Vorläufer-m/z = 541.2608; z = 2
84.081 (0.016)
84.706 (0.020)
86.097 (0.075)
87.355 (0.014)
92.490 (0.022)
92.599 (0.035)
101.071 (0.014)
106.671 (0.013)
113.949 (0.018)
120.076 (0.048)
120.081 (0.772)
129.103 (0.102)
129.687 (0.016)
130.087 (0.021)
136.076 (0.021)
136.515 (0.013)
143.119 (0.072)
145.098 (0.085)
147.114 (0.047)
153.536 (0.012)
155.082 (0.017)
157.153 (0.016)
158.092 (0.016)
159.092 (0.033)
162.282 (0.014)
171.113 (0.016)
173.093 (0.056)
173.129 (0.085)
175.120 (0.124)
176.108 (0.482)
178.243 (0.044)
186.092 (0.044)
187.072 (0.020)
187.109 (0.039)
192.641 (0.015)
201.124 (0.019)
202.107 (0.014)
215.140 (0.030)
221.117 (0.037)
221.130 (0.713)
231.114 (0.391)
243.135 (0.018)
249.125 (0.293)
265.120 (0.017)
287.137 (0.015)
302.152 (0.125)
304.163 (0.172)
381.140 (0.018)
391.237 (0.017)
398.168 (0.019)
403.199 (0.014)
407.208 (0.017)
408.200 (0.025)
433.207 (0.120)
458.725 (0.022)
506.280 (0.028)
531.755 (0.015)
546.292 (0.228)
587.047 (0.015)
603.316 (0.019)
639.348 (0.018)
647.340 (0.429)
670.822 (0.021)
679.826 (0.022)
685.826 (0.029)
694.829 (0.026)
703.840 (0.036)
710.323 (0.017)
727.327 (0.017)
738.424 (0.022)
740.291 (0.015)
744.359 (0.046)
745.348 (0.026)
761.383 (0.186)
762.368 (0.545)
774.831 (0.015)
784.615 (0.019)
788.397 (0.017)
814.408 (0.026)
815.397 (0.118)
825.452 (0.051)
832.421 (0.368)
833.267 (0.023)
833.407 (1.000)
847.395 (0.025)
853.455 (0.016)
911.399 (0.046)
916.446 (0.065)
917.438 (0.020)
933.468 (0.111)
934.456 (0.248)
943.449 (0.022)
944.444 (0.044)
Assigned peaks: y1 = 175.120, y2 = 304.163, y3 = 433.207, y4 = 546.292, y5 = 647.340, y6 = 762.368, y7 = 833.407, y8 = 934.456, b2 = 249.125, y1-17 = 158.092, y2-17 = 287.137, y6-18 = 744.359, y6-17 = 745.348, y7-18 = 815.397, y7-18(2+) = 408.200, y8-18 = 916.446, y8-18(2+) = 458.725, b2-18 = 231.114, b3-18 = 302.152, a2 = 221.130, internal-TA-28 = 145.098, internal-TA-18 = 155.082, internal-TA = 173.093, internal-AN(deam) = 187.072, internal-TI = 215.140, internal-IE = 243.135, immonium L/I = 86.097, immonium F = 120.081
Call: FTAN(deam)TIEER
How sure: very high
Modified residues: deamidation on N4
Formula: C46H72N12O18
Mass error: -1.6 ppm
Explained intensity: 68%
Bond coverage: 8 of 8
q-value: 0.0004

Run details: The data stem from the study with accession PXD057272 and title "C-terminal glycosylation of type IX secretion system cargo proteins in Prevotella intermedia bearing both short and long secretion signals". The specimen is from Prevotella intermedia ATCC 25611 = DSM 20706. The sample: strain: ATCC 25611; medium: brain-heart infusion and tryptic soy broth with hemin, vitamin K and cysteine; time: 24 h growth. Digestion protease: trypsin. Instrument: Orbitrap Fusion Lumos (fragmentation by HCD).